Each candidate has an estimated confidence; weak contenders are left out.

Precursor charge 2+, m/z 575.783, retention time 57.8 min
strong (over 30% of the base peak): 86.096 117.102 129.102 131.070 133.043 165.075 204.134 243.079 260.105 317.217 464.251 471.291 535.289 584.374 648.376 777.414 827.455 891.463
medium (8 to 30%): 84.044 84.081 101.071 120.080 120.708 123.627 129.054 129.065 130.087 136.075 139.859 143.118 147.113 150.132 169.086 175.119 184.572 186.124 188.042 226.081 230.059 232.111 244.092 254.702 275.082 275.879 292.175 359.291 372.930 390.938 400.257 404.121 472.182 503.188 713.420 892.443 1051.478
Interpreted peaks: 84.044: imm(E-H2O), 84.081: imm(K-NH3), 86.096: imm(L/I), 129.102: y1-H2O, 130.087: y1-NH3, 133.043: imm(C(cam)), 147.113: y1, 186.124: y2-H2O, 204.134: y2, 232.111: a2, 260.105: b2, 317.217: y3, 400.257: y4-CH4SO, 404.121: internal C[+57.0215]NE, 464.251: y4, 471.291: y5-CH4SO, 503.188: b4, 535.289: y5, 584.374: y6-CH4SO, 648.376: y6, 713.420: y7-CH4SO, 777.414: y7, 827.455: y8-CH4SO, 891.463: y8, 1051.478: y9
Top candidate: VC[+57.0215]NELAM[+15.9949]LGK 0.99
Mods: carbamidomethylation on C2 and oxidation on M7
Formula: C47H83N13O16S2
Calculated monoisotopic mass: 1149.5522 Da
Bond coverage: 9 of 9
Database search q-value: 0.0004
Neutral mass: 1149.551 Da

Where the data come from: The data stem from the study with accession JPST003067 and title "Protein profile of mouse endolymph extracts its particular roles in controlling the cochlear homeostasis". Material from Mus musculus was analysed. The sample: strain: C57BL/6J. The protease here was trypsin. Mass spectrometer used: Q Exactive.